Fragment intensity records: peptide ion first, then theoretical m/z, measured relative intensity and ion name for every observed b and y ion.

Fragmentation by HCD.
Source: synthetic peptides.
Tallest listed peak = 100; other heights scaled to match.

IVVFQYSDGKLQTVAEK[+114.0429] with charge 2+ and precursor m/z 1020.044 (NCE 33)
213.160 100 b2
261.156 92 y1
312.228 53 b3
390.198 25 y2
459.297 8 b4
461.235 52 y3
560.304 9 y4
587.355 8 b5
661.352 7 y5
902.494 7 y7
1087.611 14 y9
1202.638 14 y10
1250.678 12 b11
1289.670 17 y11
1452.733 23 y12
1727.860 9 y14

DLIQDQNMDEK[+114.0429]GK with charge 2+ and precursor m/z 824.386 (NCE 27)
147.113 4 y1
204.134 25 y2
229.118 81 b2
342.202 34 b3
446.272 21 y3
470.261 5 b4
575.315 16 y4
585.288 9 b5
589.759 3 y9^2+
653.788 30 y10^2+
690.342 27 y5
710.330 50 y11^2+
713.346 4 b6
766.872 3 y12^2+
821.382 27 y6
827.389 5 b7
935.425 50 y7
958.430 5 b8
1063.484 29 y8
1073.457 5 b9
1178.511 100 y9
1202.499 3 b10
1306.569 64 y10
1419.653 7 y11
1444.637 5 b11

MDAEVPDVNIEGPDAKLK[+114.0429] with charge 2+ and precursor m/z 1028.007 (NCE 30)
247.075 23 b2
318.112 37 b3
447.154 80 b4
502.335 7 y3
546.223 17 b5
573.372 17 y4
755.399 36 y13^2+
758.303 4 b7
785.452 22 y6
804.933 12 y14^2+
842.473 54 y7
857.371 4 b8
971.516 38 y8
1084.600 15 y9
1198.643 29 y10
1297.711 15 y11
1412.738 6 y12
1509.791 100 y13
1608.859 4 y14

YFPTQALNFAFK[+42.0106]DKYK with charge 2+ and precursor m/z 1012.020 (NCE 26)
310.176 2 y2
311.139 5 b2
438.271 4 y3
553.298 2 y4
708.335 1 b6
723.404 2 y5
757.904 5 y12^2+
808.428 1 y13^2+
856.954 100 y14^2+
870.472 2 y6
930.488 9 y15^2+
941.509 6 y7
1088.578 5 y8
1202.620 7 y9
1315.704 8 y10
1386.742 10 y11
1514.800 2 y12
1615.848 2 y13
1712.901 5 y14

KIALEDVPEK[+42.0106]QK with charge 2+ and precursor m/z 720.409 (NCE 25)
147.113 18 y1
242.186 24 b2
275.171 11 y2
313.223 14 b3
426.307 19 b4
445.277 11 y3
555.350 16 b5
599.819 3 y10^2+
656.361 14 y11^2+
670.377 32 b6
671.372 100 y5
769.445 54 b7
770.441 51 y6
885.468 42 y7
995.541 10 b9
1014.510 51 y8
1127.594 32 y9
1165.646 17 b10
1198.631 76 y10
1293.705 11 b11
1311.715 27 y11